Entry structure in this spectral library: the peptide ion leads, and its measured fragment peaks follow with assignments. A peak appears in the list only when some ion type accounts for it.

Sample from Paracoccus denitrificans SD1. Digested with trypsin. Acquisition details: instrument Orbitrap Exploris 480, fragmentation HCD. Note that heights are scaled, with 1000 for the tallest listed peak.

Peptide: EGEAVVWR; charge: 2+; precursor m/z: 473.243
72.08 / 562 = imm V
84.04 / 188 = imm E-H2O
102.06 / 458 = a1
112.09 / 43 = imm R-NH3
143.12 / 105 = int(AV-CO)
158.09 / 52 = y1-NH3
159.08 / 91 = a2
159.09 / 39 = imm W
169.06 / 251 = b2-H2O
171.11 / 57 = int(AV)
175.12 / 437 = y1
187.07 / 154 = b2
201.09 / 124 = int(EA)
258.11 / 30 = int(GEA)
298.10 / 412 = b3-H2O
316.11 / 58 = b3
344.17 / 71 = y2-NH3
361.20 / 386 = y2
369.14 / 361 = b4-H2O
443.24 / 31 = y3-NH3
460.27 / 1000 = y3
468.21 / 49 = b5-H2O
559.33 / 440 = y4
630.37 / 378 = y5
759.41 / 77 = y6
816.43 / 61 = y7
Reliability: 99%

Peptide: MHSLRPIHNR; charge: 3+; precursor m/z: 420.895
104.05 / 219 = imm M
110.07 / 394 = imm H
112.09 / 18 = imm R-NH3
173.13 / 37 = int(SL-CO)
175.12 / 95 = y1
201.12 / 18 = int(SL)
225.10 / 22 = int(HS)
241.11 / 93 = a2
269.11 / 259 = b2
357.22 / 22 = int(SLR)
377.22 / 437 = y9+++
415.22 / 87 = parent-NH3+++
426.22 / 22 = y3
453.27 / 38 = y7++
487.79 / 63 = y8-H2O++
496.79 / 1000 = y8++
556.31 / 35 = y9-H2O++
556.81 / 81 = y9-NH3++
565.32 / 398 = y9++
636.36 / 99 = y5
Reliability: 99%